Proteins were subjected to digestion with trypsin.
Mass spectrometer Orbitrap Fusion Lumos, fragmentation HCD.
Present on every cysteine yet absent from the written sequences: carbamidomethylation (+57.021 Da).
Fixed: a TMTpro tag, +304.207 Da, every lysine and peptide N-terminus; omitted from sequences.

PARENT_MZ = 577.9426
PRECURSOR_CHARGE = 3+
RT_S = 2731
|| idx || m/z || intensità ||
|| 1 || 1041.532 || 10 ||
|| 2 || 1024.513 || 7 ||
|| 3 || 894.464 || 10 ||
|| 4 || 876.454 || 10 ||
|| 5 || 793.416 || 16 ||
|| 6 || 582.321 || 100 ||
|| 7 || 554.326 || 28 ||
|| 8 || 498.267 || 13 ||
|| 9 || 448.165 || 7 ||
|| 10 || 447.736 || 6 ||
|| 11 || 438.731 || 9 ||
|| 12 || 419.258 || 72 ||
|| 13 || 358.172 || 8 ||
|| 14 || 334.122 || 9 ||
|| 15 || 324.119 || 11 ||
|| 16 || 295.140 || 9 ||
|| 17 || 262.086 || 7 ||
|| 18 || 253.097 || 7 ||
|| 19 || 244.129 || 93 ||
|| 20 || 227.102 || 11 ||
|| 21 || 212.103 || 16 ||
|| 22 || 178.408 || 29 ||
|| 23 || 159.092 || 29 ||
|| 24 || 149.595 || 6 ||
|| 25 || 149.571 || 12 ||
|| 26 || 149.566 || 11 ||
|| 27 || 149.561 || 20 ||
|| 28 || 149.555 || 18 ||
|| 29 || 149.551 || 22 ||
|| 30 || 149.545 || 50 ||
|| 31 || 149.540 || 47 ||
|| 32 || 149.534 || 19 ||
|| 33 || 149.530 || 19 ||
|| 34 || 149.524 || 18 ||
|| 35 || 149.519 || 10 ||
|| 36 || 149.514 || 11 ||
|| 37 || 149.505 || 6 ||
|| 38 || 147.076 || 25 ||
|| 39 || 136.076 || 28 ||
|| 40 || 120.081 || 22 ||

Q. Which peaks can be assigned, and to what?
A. y1 +Q 147.076; y2 +P 244.129; y3 +N 358.172; b1 +N 419.258; b2 +Y 582.321; b4 +PN 793.416; b5 +T 894.464; b6 +F 1041.532; y2-NH3 227.102; b5-H2O 876.454; b6-NH3 1024.513; a2 554.326; internal PN 212.103; internal M[+15.9949]N 262.086; internal WM[+15.9949] 334.122; internal WM[+15.9949]N 448.165; F immonium 120.081; Y immonium 136.076; W immonium 159.092

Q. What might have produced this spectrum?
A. NYPNTFWM[+15.9949]NPQ
Match probability: 0.90
Alternatives: NYPNTFW[+15.9949]MNPQ (0.05)

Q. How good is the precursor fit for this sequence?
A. Error +0.7 ppm vs. calculated m/z 577.9422.

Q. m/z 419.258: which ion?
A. m/z 419.258 is identified as b1, representing the first residue (N), charge 1+.

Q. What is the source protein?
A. Calpain-2 catalytic subunit (CAPN2, P17655), residues 376 to 386.

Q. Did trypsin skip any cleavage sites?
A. No.